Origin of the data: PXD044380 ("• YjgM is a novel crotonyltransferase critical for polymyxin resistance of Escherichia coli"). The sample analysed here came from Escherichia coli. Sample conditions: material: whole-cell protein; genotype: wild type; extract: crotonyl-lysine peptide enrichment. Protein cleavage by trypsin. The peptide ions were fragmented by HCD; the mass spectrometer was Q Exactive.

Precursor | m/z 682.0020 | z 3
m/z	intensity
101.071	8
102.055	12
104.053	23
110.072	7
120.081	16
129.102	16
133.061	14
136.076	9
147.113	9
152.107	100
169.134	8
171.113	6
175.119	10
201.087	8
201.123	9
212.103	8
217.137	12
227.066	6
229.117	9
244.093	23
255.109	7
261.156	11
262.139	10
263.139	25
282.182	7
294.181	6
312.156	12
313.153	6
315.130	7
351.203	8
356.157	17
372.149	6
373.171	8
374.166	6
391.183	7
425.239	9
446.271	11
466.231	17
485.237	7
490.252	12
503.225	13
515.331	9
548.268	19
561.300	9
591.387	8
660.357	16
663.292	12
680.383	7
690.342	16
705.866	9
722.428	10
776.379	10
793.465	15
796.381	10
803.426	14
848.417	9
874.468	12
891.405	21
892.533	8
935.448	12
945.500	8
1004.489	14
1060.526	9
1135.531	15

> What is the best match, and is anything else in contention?
1. DQAGIDK[Crotonyl]IMIDLDGTENK - 0.99

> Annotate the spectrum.
y1 +K (147.113) | y2 +N (261.156) | y5 +GTE (548.268) | y6 +D (663.292) | y7 +L (776.379) | y8 +D (891.405) | y9 +I (1004.489) | y10 +M (1135.531) | b2 +DQ (244.093) | b3 +A (315.130) | b4 +G (372.149) | b5 +I (485.237) | b7 +DK[Crotonyl] (796.381) | y1-H2O (129.102) | y3-NH3 (373.171) | b2-NH3 (227.066) | int. IDK[Crotonyl] (425.239) | immonium Q (101.071) | immonium E (102.055) | immonium M (104.053)